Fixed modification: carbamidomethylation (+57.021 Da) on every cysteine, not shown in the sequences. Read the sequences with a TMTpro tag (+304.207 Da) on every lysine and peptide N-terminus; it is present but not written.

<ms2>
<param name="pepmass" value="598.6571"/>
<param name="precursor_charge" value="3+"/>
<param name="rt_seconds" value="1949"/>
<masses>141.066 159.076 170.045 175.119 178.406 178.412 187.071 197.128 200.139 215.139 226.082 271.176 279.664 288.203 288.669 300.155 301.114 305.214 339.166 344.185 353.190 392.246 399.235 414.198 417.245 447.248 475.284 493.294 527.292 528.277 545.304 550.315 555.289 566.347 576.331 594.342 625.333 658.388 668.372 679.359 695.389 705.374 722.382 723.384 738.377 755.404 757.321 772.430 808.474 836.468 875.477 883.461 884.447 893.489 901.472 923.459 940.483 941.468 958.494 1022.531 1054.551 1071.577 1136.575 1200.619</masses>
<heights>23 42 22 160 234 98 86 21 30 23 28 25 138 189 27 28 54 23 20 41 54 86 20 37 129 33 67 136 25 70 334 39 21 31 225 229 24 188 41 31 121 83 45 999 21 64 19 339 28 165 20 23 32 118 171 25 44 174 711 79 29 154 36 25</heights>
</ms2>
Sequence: STTELGENLQELR (prob. 99%)
Modifications: only the fixed ones | Formula: C69[13C]7H129N19[15N]2O28 | Monoisotopic mass: 1792.9491 Da | Intensity explained: 84% | Backbone bonds with an ion: 12 of 12 | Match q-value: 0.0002 | Source protein: Utrophin (UTRN, P46939) | Precursor neutral mass: 1792.949 Da | Residues whose order the peaks leave open: none
Fragment annotation: b4 723.38, y8 958.49, y6 772.43, y4 545.30, b3 594.34, b3-H2O 576.33, y2 288.20, y5 658.39, y8-NH3 941.47, y7 901.47, b5 836.47, y1 175.12, y9 1071.58, b2 493.29, y3 417.25, a4 695.39, b6 893.49, int GE 187.07, b1 392.25, b4-H2O 705.37, b7 1022.53, y4-NH3 528.28, b2-H2O 475.28, y6-NH3 755.40, int GEN 301.11, y8-H2O 940.48, int GE-CO 159.08, int LGEN 414.20, b8 1136.58, y7-NH3 884.45, a3 566.35, y9-NH3 1054.55, a5 808.47, int ELG 300.16, y10 1200.62, y2-NH3 271.18, y4-H2O 527.29, y7-H2O 883.46, tag ion 305.21, y3-H2O 399.24, b6-H2O 875.48

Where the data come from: Species sampled: Homo sapiens. Experimental condition: strain: HCT116; material: cell lysate; extract: soluble fraction after 48-58 °C heat gradient; multiplexed treatments: water control, O-acetyl-ADP-ribose, ADP-ribose, nicotinamide, NAD, AMP (1 mM each). For digestion, trypsin was used. The measurements used Orbitrap Fusion Lumos as the mass spectrometer and HCD for fragmentation.